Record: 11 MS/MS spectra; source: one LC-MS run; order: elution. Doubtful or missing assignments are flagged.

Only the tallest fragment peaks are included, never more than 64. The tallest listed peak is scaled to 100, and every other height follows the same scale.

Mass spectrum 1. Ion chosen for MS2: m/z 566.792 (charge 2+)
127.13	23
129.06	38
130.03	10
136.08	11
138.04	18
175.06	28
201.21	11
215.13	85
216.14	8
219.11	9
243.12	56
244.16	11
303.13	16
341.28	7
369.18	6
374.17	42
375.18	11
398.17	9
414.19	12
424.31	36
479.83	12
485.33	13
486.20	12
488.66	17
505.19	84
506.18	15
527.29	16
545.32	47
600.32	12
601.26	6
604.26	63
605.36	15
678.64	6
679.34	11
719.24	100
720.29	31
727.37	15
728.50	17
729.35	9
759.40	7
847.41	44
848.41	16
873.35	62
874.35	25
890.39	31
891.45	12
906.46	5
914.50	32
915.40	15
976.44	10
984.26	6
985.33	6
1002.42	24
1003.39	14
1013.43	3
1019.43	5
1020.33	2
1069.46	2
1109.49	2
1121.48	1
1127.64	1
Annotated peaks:
| m/z | ion |
|---|---|
| 719.24 | y6 |
| 215.13 | a2 |
| 505.19 | y4 |
| 604.26 | y5 |
| 873.35 | y7-NH3 |
| 243.12 | b2 |
| 374.17 | y3 |
| 890.39 | y7 |
| 720.29 | y6 13C |
| 175.06 | y1 |
| 874.35 | y7-NH3 13C |
| 1002.42 | y8-NH3 |
| 303.13 | y2 |
| 605.36 | y5 13C |
| 506.18 | y4 13C |
| 1003.39 | y8-NH3 13C |
| 479.83 | b8^2+ |
| 600.32 | a5 |
| 891.45 | y7 13C |
| 414.19 | b3 |
| 375.18 | y3 13C |
| 759.40 | b6 |
| 1019.43 | y8 |
| 1020.33 | y8 13C |
Putative IDs: {"LEK(carb)DVMAQR": 0.85}
Calculated mass: 1131.5706 Da; Matched intensity: 60%; Cleavages seen: 8 of 8; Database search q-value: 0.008; Residues the ladder does not order: none

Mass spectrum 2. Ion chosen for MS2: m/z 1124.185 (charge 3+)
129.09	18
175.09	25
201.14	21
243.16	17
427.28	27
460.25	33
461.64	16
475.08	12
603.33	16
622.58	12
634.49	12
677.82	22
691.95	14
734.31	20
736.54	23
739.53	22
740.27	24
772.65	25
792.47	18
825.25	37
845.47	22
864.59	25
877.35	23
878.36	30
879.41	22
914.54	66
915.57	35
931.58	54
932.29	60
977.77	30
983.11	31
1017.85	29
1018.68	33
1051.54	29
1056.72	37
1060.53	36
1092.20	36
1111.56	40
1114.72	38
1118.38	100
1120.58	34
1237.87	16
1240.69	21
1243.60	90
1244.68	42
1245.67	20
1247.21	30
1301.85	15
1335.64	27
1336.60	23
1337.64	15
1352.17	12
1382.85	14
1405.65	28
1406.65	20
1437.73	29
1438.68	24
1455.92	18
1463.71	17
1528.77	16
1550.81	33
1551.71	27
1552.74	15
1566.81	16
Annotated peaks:
| m/z | ion |
|---|---|
| 1056.72 | y29^3+ |
| 1120.58 | y11 |
| 460.25 | y4 |
| 1247.21 | b22^2+ or y23-H2O^2+ |
| 878.36 | y17^2+ |
| 175.09 | y1 |
| 877.35 | y9 |
| 677.82 | b12^2+ |
| 734.31 | b13^2+ |
| 1455.92 | b27^2+ |
| 1382.85 | y13 |
| 691.95 | y13^2+ |
| 634.49 | y12^2+ |
Putative IDs: {"SDDGSFHIRDSHLFNTGTDFKDGASSDSVVR as its M+1 isotope": 0.90}
Calculated mass: 3368.5294 Da; Matched intensity: 17%; Cleavages seen: 10 of 30; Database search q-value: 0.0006; Species: Mus musculus; Residues the ladder does not order: S1-D2, D3-H12, N15-T18, K21-D22, G23-D27, S28-V30

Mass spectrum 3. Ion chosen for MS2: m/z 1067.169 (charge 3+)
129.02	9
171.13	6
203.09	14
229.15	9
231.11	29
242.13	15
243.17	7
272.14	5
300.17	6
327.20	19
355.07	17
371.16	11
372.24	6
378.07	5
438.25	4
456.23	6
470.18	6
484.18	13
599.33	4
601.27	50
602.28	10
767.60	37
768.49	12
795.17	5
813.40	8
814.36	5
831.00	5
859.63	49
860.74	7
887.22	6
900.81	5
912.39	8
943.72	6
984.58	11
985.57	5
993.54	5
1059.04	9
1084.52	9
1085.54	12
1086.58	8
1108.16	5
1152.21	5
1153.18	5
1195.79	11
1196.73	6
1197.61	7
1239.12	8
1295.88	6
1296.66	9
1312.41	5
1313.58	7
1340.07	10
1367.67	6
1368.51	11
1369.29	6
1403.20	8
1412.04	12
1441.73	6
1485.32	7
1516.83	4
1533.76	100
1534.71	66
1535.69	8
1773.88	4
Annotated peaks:
| m/z | ion |
|---|---|
| 231.11 | b2 |
| 203.09 | a2 |
| 1412.04 | y28^2+ |
| 1085.54 | a11 |
| 1368.51 | y27^2+ |
| 1195.79 | y23^2+ |
| 1340.07 | y26^2+ |
| 1084.52 | y10 |
| 129.02 | y1-H2O |
| 1239.12 | y24^2+ |
| 813.40 | y7 |
| 912.39 | y8 |
| 1485.32 | y29^2+ |
| 1313.58 | b13 |
| 1197.61 | y11 |
| 1441.73 | y13 |
| 378.07 | b3 |
| 1152.21 | y22^2+ |
| 814.36 | y7 13C |
| 438.25 | y3 |
| 1773.88 | y17 |
| 599.33 | y11^2+ |
Putative IDs: {"TEFSGSNSSSETVLSSSAQ(deam)DITAVNSSSYKK": 0.80, "TEFSGSNSSSETVLSSSAQDITAVN(deam)SSSYKK": 0.05}
These differ only in where the modification sits.
Species: Mus musculus

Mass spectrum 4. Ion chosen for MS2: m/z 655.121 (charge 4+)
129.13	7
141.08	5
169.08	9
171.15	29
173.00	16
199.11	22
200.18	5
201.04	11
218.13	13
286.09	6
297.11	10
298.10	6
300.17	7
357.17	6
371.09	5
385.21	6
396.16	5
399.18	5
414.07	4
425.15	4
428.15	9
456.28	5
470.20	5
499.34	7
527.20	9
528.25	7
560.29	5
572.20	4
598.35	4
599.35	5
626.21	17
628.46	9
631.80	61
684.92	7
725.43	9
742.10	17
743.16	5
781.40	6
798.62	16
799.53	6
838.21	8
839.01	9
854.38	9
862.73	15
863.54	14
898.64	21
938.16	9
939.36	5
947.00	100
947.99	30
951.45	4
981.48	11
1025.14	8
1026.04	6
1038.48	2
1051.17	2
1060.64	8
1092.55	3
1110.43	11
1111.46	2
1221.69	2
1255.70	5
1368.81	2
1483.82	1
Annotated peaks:
| m/z | ion |
|---|---|
| 947.00 | y17^2+ |
| 631.80 | y17^3+ |
| 171.15 | a2 |
| 199.11 | b2 |
| 898.64 | y16^2+ |
| 626.21 | b7 |
| 862.73 | y15^2+ |
| 218.13 | y2 |
| 201.04 | y2-NH3 |
| 628.46 | y11^2+ |
| 938.16 | y17-H2O^2+ |
| 725.43 | b8 |
| 527.20 | y14-H2O^3+ |
| 854.38 | y15-H2O^2+ or y15-NH3^2+ |
| 428.15 | y4-H2O |
| 1025.14 | y19^2+ |
| 1060.64 | y20^2+ |
| 684.92 | y12^2+ |
| 129.13 | y1-H2O |
| 357.17 | a4 |
| 385.21 | b4 |
| 1255.70 | y11 |
| 598.35 | a7 |
| 1038.48 | y9-NH3 |
| 1368.81 | y12 |
| 1483.82 | y13 |
Putative IDs: {"VVADIAGVPAQIN(deam)IAEVRKPELDAK": 0.65, "VVADIAGVPAQ(deam)INIAEVRKPELDAK": 0.25}
These differ only in where the modification sits.

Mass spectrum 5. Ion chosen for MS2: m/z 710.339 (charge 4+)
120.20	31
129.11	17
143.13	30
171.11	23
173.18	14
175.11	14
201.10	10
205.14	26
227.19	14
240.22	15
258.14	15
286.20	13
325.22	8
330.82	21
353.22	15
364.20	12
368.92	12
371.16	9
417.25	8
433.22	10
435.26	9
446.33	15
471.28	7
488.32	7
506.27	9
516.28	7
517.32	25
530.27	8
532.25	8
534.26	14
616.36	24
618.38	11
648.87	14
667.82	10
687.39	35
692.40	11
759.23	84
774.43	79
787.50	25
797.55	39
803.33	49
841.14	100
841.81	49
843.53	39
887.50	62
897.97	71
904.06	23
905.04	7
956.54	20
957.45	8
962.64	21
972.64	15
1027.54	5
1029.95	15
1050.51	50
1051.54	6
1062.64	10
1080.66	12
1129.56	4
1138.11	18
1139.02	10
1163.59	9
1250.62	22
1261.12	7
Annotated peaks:
| m/z | ion |
|---|---|
| 841.14 | y21^3+ |
| 759.23 | y19^3+ |
| 897.97 | y23^3+ |
| 1050.51 | y8 |
| 687.39 | y17^3+ |
| 120.20 | F immonium |
| 205.14 | b2 |
| 904.06 | y15^2+ |
| 330.82 | y5^2+ |
| 1138.11 | y19^2+ |
| 972.64 | y16^2+ |
| 1029.95 | y17^2+ |
| 648.87 | y16^3+ |
| 175.11 | y1 |
| 286.20 | y2-H2O |
| 1080.66 | y18^2+ |
| 618.38 | y10^2+ |
| 667.82 | y11^2+ |
| 433.22 | b4 |
| 1261.12 | y21^2+ |
| 1051.54 | y8 13C |
Putative IDs: {"FGIDMN(deam)TDHTLEEVGKQFDVTRER": 0.85}
Calculated mass: 2837.3290 Da; Matched intensity: 42%; Cleavages seen: 14 of 23; Residues the ladder does not order: T10-E13, G15-K16, Q17-D19, V20-E23

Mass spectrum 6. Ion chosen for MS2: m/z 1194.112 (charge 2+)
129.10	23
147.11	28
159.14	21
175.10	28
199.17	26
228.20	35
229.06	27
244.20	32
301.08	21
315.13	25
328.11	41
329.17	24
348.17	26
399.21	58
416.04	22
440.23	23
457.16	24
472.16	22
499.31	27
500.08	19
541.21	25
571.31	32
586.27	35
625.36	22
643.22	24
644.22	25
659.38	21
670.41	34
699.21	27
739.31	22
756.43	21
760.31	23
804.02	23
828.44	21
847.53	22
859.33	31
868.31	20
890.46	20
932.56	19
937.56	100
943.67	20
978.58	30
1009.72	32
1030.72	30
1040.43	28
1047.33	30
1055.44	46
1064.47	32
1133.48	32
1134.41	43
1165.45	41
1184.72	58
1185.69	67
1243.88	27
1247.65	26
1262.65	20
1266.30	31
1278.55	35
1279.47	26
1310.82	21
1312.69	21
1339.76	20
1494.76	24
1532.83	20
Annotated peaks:
| m/z | ion |
|---|---|
| 937.56 | y17^2+ |
| 399.21 | b4 |
| 1184.72 | y10 |
| 1055.44 | y9 |
| 328.11 | b3 |
| 586.27 | y5 |
| 670.41 | b7 |
| 571.31 | b6 |
| 859.33 | y15^2+ |
| 1030.72 | y19^2+ |
| 175.10 | y1 |
| 499.31 | y4 |
| 699.21 | y6 or a8 |
| 828.44 | y7 |
| 1312.69 | y11 |
| 1532.83 | y13 |
Putative IDs: {"(fo)-TVVADGVGQGYKEVQEISPNLR": 0.90}
Calculated mass: 2386.2129 Da; Matched intensity: 32%; Cleavages seen: 13 of 21; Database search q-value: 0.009; Residues the ladder does not order: T1-V3, G8-Q9, G10-Y11, V14-Q15, E16-I17, P19-L21

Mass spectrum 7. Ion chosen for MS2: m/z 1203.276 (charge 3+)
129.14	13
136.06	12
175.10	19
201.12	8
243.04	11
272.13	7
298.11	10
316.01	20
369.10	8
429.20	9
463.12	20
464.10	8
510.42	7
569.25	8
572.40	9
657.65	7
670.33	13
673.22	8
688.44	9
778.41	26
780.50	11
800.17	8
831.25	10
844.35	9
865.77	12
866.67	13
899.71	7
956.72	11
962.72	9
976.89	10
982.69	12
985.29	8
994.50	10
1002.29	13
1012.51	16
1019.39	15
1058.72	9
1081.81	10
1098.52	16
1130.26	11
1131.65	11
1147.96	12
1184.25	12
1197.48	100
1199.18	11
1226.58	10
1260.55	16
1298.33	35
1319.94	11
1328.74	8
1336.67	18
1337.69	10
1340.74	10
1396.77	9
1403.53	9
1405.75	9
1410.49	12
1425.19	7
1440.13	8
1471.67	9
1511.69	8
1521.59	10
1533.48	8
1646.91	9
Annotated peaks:
| m/z | ion |
|---|---|
| 1298.33 | y21^2+ |
| 778.41 | y12^2+ |
| 316.01 | b2 |
| 175.10 | y1 |
| 1012.51 | b8 |
| 670.33 | b5 |
| 865.77 | y21^3+ |
| 136.06 | Y immonium |
| 956.72 | y15^2+ |
| 1131.65 | y9-NH3 |
| 298.11 | b2-H2O |
| 994.50 | b8-H2O |
| 429.20 | b3 |
| 1533.48 | y25^2+ |
| 510.42 | y8^2+ |
| 272.13 | b4^2+ |
| 899.71 | y14^2+ |
Putative IDs: {"WELLQQVDTSTRTHNLEPYFESFINNLRR as its M+1 isotope": 0.35}

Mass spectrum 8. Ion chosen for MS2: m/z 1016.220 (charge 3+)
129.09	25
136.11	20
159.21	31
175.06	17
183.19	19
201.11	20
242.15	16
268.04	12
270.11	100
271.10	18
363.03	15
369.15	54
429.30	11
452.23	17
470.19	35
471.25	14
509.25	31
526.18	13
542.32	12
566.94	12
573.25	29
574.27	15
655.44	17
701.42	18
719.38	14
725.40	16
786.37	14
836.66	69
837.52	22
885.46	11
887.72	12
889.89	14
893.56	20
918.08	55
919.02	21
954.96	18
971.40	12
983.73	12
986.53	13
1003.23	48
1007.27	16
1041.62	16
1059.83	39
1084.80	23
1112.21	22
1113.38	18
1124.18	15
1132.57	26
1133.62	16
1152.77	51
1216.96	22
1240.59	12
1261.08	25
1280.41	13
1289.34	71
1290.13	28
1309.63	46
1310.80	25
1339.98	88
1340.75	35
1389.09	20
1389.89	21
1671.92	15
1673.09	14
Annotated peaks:
| m/z | ion |
|---|---|
| 270.11 | b2 |
| 1339.98 | y26^2+ |
| 1289.34 | y25^2+ |
| 836.66 | y16^2+ |
| 918.08 | y17^2+ or b18^2+ |
| 369.15 | b3 |
| 1152.77 | y22^2+ |
| 1003.23 | y19^2+ |
| 1309.63 | y12 |
| 1059.83 | y20^2+ |
| 470.19 | b4 |
| 509.25 | b5-H2O |
| 573.25 | y5 |
| 1310.80 | y12 13C |
| 1261.08 | y24^2+ |
| 1216.96 | y23^2+ |
| 1389.09 | y27^2+ |
| 893.56 | y26^3+ |
| 136.11 | Y immonium |
| 701.42 | y6 |
| 655.44 | y12^2+ |
| 452.23 | b4-H2O |
| 175.06 | y1 |
| 242.15 | a2 |
| 1124.18 | y21^2+ |
| 1671.92 | y16 |
| 471.25 | b4 13C |
| 1673.09 | y16 13C |
| 986.53 | y9 |
| 885.46 | y8 |
Putative IDs: {"(fo)-IQVTGSEGELGIYPGHAPLLTAIKPGMIR": 0.90}
Calculated mass: 3045.6321 Da; Matched intensity: 63%; Cleavages seen: 16 of 28; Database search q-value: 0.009; Residues the ladder does not order: I1-Q2, G11-Y13, P14-A17, P18-L20, A22-I23, P25-I28

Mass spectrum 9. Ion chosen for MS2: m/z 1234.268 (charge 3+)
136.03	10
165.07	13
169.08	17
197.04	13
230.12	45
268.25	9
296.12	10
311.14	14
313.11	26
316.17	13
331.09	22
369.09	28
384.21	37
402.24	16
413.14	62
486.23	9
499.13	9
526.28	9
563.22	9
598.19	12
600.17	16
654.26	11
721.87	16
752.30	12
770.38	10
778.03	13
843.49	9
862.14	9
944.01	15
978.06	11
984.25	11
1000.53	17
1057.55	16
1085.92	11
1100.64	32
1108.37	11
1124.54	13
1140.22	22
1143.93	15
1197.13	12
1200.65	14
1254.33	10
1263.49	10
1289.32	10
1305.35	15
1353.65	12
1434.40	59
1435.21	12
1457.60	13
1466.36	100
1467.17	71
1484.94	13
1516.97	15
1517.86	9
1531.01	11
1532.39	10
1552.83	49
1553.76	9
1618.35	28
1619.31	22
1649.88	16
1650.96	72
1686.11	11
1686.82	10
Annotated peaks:
| m/z | ion |
|---|---|
| 1466.36 | y26^2+ |
| 230.12 | b2 |
| 384.21 | b4-H2O |
| 1100.64 | y30^3+ |
| 313.11 | b3-H2O |
| 331.09 | b3 |
| 402.24 | b4 |
| 1516.97 | y27^2+ |
| 1124.54 | b11 |
| 1353.65 | y24^2+ |
| 752.30 | b8-H2O |
| 1197.13 | y21^2+ |
| 598.19 | b6 |
| 1686.11 | y31^2+ |
| 978.06 | y26^3+ |
| 1289.32 | y23^2+ |
| 136.03 | Y immonium |
| 770.38 | b8 |
| 499.13 | b5 |
Putative IDs: {"TQTAPVATPQELAN(deam)YDAIIFGTPTRFGNMSGQM(ox)R": 0.25, "TQTAPVATPQELANYDAIIFGTPTRFGN(deam)MSGQM(ox)R": 0.05}
These differ only in where the modification sits.

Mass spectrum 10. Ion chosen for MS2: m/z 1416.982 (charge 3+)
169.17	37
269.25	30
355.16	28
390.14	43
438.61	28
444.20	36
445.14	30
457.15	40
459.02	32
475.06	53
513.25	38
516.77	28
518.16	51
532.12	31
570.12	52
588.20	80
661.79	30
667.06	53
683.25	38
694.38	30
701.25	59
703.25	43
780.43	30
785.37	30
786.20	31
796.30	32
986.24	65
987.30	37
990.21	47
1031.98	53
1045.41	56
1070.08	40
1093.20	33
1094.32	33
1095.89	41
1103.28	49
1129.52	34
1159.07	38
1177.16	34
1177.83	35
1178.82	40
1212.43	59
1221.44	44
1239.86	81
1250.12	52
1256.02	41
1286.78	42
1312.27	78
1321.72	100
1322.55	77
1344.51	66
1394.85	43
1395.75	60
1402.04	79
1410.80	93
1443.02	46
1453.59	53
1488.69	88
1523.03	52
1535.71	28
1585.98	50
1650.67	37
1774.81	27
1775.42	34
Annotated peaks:
| m/z | ion |
|---|---|
| 1410.80 | p-H2O^3+ |
| 588.20 | b5 |
| 1344.51 | y22^2+ |
| 986.24 | y7 |
| 701.25 | b6 |
| 1031.98 | b18^2+ |
| 1221.44 | b21^2+ |
| 513.25 | y4 |
| 987.30 | y7 13C |
| 1129.52 | y18^2+ |
| 796.30 | y19^3+ or b7-H2O |
| 459.02 | b4 |
| 1774.81 | b15 |
Putative IDs: {"LSEEEILENQDLFLTSEATDYGRQLHDDYFYHDEL as its M+1 isotope": 0.85}
Calculated mass: 4246.9131 Da; Matched intensity: 22%; Cleavages seen: 10 of 34; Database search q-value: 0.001; Species: Mus musculus; Residues the ladder does not order: L1-E4, L7-F13, L14-T15, S16-E17, T19-Y21, G22-D28, Y29-Y31, H32-L35

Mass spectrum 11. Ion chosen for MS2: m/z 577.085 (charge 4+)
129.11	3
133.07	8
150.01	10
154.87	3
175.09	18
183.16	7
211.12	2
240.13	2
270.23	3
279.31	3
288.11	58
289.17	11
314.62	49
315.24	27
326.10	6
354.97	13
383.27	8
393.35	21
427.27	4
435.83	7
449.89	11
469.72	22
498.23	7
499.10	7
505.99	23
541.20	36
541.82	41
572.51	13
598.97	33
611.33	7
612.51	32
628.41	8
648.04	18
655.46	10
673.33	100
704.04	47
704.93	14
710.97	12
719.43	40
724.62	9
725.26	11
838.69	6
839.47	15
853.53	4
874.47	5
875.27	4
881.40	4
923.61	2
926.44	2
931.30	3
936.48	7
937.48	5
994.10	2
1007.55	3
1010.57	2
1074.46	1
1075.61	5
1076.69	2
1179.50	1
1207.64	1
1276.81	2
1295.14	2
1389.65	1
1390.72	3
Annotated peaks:
| m/z | ion |
|---|---|
| 673.33 | y18^3+ |
| 314.62 | y5^2+ |
| 704.04 | y13^2+ |
| 541.82 | y10^2+ |
| 598.97 | y11^2+ |
| 612.51 | b10^2+ |
| 505.99 | y9^2+ |
| 469.72 | y13^3+ |
| 175.09 | y1 |
| 839.47 | b15^2+ or y7-NH3 |
| 572.51 | p-H2O^4+ |
| 710.97 | y19^3+ |
| 725.26 | b13^2+ or y6-H2O |
| 655.46 | y12^2+ |
| 628.41 | y5 |
| 611.33 | y5-NH3 |
| 874.47 | y16^2+ |
| 427.27 | y3-NH3 |
| 881.40 | b7-H2O |
| 279.31 | y4^2+ |
| 1010.57 | y9 |
Putative IDs: {"(fo)-M(ox)LIRVEIPIDAPGIDALLRR": 0.75}

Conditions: Protein cleavage by trypsin. These are HCD spectra acquired on Orbitrap Fusion. Fragment tolerance: 0.5 m/z.